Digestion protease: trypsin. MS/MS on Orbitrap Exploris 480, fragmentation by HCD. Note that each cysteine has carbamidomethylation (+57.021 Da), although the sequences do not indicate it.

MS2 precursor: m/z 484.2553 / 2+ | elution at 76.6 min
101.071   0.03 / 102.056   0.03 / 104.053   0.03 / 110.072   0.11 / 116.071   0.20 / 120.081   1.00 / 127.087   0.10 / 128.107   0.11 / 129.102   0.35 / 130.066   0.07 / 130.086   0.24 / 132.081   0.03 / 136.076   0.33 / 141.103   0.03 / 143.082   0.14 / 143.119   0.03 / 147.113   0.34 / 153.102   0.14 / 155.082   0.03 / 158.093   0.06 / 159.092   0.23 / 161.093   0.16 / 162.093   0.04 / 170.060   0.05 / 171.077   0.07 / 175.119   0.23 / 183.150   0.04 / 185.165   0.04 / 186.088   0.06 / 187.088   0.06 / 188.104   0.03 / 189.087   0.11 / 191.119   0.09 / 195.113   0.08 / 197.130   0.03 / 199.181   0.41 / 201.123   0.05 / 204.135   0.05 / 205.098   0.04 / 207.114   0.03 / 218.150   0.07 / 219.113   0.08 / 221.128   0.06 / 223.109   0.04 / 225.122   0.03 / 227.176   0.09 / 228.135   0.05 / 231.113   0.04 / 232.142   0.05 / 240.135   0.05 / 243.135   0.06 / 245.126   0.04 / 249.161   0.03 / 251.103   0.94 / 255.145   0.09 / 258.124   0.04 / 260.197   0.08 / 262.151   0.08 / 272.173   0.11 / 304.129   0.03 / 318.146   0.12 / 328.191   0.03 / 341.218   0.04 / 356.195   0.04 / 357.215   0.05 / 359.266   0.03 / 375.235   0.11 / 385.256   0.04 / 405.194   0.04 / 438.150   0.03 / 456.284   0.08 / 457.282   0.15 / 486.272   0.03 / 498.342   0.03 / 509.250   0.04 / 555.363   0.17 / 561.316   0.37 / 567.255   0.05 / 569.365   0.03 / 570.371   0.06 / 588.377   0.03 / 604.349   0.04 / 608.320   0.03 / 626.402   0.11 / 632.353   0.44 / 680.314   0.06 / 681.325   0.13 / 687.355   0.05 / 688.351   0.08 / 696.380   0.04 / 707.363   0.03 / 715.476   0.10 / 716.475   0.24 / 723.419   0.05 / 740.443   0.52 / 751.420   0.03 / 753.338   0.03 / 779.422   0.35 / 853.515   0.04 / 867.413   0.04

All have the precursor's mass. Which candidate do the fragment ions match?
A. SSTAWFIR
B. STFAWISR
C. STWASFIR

Choice B (STFAWISR). Matched b and y ions: 2 for A, 7 for B and 4 for C.

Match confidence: 0.99
Marked peaks:
120.081	imm(F)
158.093	y1-17
159.092	imm(W)
161.093	a2
171.077	b2-18
175.119	y1
189.087	b2
245.126	y2-17
262.151	y2
318.146	b3-18
375.235	y3
405.194	int FAW
561.316	y4
632.353	y5
688.351	b6-18
779.422	y6